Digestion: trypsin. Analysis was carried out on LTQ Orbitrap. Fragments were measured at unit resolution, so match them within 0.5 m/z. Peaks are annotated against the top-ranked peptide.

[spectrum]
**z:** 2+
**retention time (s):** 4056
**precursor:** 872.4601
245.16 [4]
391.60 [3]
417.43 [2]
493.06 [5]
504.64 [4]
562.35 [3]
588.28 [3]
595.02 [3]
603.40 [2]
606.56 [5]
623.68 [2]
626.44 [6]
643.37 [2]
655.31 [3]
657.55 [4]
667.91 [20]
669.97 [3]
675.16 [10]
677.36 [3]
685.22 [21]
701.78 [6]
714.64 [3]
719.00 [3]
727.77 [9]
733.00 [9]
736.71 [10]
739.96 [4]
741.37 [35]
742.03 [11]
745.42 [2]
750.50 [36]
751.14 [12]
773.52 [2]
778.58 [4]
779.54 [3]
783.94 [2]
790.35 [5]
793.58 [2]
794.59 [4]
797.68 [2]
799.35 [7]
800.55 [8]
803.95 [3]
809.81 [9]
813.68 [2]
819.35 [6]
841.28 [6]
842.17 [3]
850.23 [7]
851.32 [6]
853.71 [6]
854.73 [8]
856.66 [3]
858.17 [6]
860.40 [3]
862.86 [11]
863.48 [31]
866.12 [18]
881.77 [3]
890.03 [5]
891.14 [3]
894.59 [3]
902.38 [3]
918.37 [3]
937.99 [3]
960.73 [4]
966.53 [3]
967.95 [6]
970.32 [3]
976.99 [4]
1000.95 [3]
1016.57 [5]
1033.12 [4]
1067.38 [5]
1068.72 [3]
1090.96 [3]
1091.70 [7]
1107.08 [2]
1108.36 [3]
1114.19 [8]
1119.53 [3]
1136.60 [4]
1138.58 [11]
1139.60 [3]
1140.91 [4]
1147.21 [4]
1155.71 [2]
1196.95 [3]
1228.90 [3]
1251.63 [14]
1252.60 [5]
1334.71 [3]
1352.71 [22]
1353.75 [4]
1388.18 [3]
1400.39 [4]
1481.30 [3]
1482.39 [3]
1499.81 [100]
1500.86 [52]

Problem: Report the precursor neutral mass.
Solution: 1742.906 Da, which is the difference m/z − 1.00728 multiplied by 2.

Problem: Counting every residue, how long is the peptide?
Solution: Number of residues: 15.

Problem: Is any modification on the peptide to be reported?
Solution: No, nothing to report.

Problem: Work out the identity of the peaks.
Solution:
mz,ion
677.36,y6
1499.81,y13
966.53,b8
1138.58,b10 +TA
1251.63,b11 +L
1352.71,b12 +T
588.28,y5-H2O
1334.71,b12-H2O
667.91,b12-H2O^2+
741.37,y13-H2O^2+ or b13-H2O^2+
750.50,y13^2+ or b13^2+
863.48,precursor-H2O^2+
1139.60,b10 M+1
1252.60,b11 M+1
1500.86,y13 M+1

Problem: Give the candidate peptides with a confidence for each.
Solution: FPQFHPLVTALTFPE
How sure: fairly high

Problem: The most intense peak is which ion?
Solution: Ion: y13. m/z: 1499.81. Corresponds to the last 13 residues (QFHPLVTALTFPE), charge 1+.

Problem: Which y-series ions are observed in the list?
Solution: y6 and y13.

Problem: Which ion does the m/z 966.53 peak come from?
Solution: m/z 966.53: b8, the first 8 residues (FPQFHPLV), charge 1+.